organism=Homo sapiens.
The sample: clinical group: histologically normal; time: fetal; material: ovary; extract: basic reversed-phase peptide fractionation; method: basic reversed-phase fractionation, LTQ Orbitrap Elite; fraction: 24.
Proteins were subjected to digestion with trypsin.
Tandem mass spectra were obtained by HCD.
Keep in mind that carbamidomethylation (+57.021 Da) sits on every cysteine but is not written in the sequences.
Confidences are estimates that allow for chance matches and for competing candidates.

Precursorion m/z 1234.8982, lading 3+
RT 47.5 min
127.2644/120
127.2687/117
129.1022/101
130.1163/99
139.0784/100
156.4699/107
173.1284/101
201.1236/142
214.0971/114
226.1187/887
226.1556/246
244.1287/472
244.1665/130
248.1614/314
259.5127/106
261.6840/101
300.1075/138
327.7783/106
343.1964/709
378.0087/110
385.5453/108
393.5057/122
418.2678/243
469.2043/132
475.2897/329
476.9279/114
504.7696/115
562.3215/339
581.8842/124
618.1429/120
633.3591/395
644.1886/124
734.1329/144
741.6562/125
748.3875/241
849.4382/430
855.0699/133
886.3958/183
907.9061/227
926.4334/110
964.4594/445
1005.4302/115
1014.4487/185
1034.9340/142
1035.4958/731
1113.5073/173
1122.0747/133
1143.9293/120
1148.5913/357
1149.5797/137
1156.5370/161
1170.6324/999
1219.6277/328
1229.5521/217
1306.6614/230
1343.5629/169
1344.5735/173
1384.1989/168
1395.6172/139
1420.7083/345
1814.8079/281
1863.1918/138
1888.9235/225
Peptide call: [+43.0058]-SLVEPKEDEKGDDVDDPENQNSALADTDASGGLTK
P(correct): 90%
Formula: C150H240N42O67 | Precursor mass error: +1.7 ppm | Taxon: Homo sapiens | Observed mass: 3701.673 Da | Order not fixed by the main ion series: S1-L2, E4-D16, P17-Q20, G32-L33, T34-K35
Marked peaks:
y1-H2O: 129.1022
y4-NH3++: 201.1236
b2-H2O: 226.1187
internal PK: 226.1556
b2: 244.1287
y2: 248.1614
b3: 343.1964
y4: 418.2678
internal PENQ: 469.2043
y5: 475.2897
y6: 562.3215
y7: 633.3591
y8: 748.3875
y9: 849.4382
b16++: 907.9061
y10: 964.4594
y11: 1035.4958
y12: 1148.5913
y13: 1219.6277
y14: 1306.6614
y15: 1420.7083
b16: 1814.8079
y19: 1888.9235